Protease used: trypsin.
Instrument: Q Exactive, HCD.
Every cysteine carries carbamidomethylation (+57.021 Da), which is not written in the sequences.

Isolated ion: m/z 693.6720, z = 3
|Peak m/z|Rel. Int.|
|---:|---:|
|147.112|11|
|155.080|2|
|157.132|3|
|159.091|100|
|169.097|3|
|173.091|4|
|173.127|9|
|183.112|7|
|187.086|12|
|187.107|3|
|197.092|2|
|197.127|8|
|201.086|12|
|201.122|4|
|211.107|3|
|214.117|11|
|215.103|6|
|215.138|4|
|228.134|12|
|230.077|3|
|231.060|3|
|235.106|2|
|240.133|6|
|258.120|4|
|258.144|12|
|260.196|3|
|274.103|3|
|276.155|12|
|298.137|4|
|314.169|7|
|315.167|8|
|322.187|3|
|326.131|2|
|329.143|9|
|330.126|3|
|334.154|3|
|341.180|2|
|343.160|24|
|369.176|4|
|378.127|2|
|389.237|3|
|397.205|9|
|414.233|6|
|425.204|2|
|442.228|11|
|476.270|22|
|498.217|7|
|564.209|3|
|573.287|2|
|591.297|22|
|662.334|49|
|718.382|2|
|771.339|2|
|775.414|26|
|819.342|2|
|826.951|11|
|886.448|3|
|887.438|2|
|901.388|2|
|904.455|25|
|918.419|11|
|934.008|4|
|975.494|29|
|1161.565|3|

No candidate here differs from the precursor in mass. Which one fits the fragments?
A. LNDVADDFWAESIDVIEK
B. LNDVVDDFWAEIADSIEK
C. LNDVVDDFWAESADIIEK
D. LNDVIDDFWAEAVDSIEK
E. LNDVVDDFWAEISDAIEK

B, peptide LNDVVDDFWAEIADSIEK.

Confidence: very strong
Annotation:
mz,ion
147.112,y1
276.155,y2
389.237,y3
476.270,y4
591.297,y5
662.334,y6
775.414,y7
904.455,y8
975.494,y9
1161.565,y10
228.134,b2
343.160,b3
442.228,b4
771.339,b7
918.419,b8
258.144,y2-H2O
573.287,y5-H2O
886.448,y8-H2O
887.438,y8-NH3
211.107,b2-NH3
326.131,b3-NH3
425.204,b4-NH3
901.388,b8-NH3
315.167,a3
414.233,a4
173.091,internal AE-CO
173.127,internal SI-CO
183.112,internal SI-H2O
187.107,internal DV-CO
201.086,internal AE
201.122,internal SI
215.103,internal DV
230.077,internal ND
231.060,internal DD
258.120,internal WA
274.103,internal ADS
314.169,internal DVV
329.143,internal NDV
330.126,internal VDD
334.154,internal FW
378.127,internal DDF
564.209,internal DDFW
159.091,imm(W)